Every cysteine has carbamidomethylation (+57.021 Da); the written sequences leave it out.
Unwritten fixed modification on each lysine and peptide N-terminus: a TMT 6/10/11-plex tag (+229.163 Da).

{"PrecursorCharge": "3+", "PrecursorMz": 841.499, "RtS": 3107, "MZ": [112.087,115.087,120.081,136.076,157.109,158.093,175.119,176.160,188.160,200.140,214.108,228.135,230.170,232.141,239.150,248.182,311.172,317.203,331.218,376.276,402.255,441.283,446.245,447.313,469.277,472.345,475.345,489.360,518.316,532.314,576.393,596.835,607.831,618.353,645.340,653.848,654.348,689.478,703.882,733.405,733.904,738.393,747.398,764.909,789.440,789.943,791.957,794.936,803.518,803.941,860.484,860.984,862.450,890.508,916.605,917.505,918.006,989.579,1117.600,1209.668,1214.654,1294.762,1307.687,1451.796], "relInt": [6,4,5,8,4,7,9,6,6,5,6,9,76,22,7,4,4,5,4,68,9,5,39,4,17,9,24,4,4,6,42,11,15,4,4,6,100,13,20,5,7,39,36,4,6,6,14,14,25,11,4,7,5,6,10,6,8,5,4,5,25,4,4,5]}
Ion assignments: {"376.276": "y1 +K", "475.345": "y2 +V", "576.393": "y3 +T", "689.478": "y4 +I", "916.605": "y6 +IN", "331.218": "b1 +T", "446.245": "b2 +D", "402.255": "b3++ +K", "532.314": "b5++ +PY", "596.835": "b6++ +E", "1307.687": "b7 +D", "654.348": "b7++", "703.882": "b8++ +V", "747.398": "b9++ +S", "803.941": "b10++ +I", "860.484": "b11++ +I", "917.505": "b12++ +N", "645.340": "b7-H2O++", "738.393": "b9-H2O++", "794.936": "b10-H2O++", "200.140": "int IN-CO", "228.135": "int IN", "733.405": "int DKPY", "136.076": "Y immonium", "230.170": "whole tag", "860.984": "b11++ M+1", "918.006": "b12++ M+1"}
Assignment: TDKPYEDVSIINITVK (almost certain)
Intensity explained: 67% | Bond coverage: 14 of 15 | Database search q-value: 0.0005 | From protein: Peptidylprolyl isomerase domain and WD repeat-containing protein 1 (Ppwd1, Q8CEC6) | Observed mass: 2521.475 Da

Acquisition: Organism(s): Mus musculus. Sample conditions: strain: C57BL/6 background; material: tibialis anterior muscle; health: mixed: healthy and Duchenne muscular dystrophy models; multiplexed genotypes: wild type, mdx, mdx52 (3 mice each); fraction: IEF fraction 49. Proteolysis was carried out with trypsin. Mass spectrometer: Q Exactive. Fragmentation method: HCD.